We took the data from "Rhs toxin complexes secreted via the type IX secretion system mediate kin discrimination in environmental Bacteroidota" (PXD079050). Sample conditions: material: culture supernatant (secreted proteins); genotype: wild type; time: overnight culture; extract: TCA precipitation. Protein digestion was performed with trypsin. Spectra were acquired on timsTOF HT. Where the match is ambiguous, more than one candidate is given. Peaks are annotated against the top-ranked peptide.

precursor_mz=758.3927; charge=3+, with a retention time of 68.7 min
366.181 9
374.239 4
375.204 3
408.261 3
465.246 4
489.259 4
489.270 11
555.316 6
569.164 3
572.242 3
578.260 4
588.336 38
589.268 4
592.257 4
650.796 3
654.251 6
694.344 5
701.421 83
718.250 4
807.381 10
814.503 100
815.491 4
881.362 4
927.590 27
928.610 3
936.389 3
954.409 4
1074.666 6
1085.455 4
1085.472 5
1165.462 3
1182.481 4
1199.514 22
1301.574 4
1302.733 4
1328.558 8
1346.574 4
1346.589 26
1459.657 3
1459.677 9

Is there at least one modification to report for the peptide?
No, none.

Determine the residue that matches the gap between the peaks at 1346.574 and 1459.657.
For a gap of 113.083, the match is leucine or isoleucine (L/I), with residue mass 113.084.

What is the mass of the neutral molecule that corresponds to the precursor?
The value is 2272.156 Da, the product of (m/z − 1.00728) and 3.

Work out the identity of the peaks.
ion	m/z
y3	374.239
y4	489.270
y5	588.336
y6	701.421
y7	814.503
y8	927.590
y9	1074.666
b3	366.181
b4	465.246
b7	807.381
b9	1085.472
b10	1199.514
b11	1346.574
b12	1459.657
b10-NH3	1182.481
b11-H2O	1328.558
int(NFL)	375.204

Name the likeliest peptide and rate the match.
FAFVNNNYDNFLLLVDNIK
Estimated probability: 99%

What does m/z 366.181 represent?
The signal at m/z 366.181 is annotated b3: the first 3 residues (FAF), charge 1+.

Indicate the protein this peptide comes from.
T9SS C-terminal target domain-containing protein (D1631_11725, A0A3M7TGC1), residues 169 to 187; it is shared, with other genes numbering 1.

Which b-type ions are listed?
b3, b4, b7, b9, b10, b11 and b12.

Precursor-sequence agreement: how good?
The m/z should be 758.3915 in theory, so the error is +1.5 ppm.